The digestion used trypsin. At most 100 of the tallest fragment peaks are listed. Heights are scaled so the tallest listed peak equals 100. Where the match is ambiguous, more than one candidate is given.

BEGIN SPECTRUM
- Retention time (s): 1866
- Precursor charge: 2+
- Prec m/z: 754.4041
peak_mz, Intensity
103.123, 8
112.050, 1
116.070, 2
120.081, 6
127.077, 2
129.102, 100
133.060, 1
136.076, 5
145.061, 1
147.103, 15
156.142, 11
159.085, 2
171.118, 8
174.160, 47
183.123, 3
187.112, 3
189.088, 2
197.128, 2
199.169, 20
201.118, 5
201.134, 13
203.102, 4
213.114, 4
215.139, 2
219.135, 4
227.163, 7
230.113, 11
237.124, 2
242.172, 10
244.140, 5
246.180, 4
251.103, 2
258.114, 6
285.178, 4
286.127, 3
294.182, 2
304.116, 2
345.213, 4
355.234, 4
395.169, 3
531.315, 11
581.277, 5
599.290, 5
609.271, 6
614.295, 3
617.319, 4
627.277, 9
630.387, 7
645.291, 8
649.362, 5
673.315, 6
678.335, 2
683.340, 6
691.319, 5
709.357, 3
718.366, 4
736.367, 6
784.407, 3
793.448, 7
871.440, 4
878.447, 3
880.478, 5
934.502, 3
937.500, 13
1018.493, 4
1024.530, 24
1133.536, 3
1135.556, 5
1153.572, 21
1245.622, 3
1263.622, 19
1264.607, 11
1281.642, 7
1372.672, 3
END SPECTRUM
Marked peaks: y1-H2O+ 129.102; imm Y 136.076; y2+ 246.180; b3+ 355.234; y5+ 531.315; y6+ 630.387; y7+ 793.448; y8+ 880.478; y9+ 937.500; y10+ 1024.530; y11-H2O+ 1135.556; y11+ 1153.572; y12-H2O+ 1263.622; y12-NH3+ 1264.607; y12+ 1281.642
Match: LLQESGSYVGEVVK
Posterior probability: 0.99
Modifications: none
Elemental formula: C67H110N16O23
Error: +0.4 ppm
Intensity explained: 42%
Order not shown by the fragments: G10-V12, V13-K14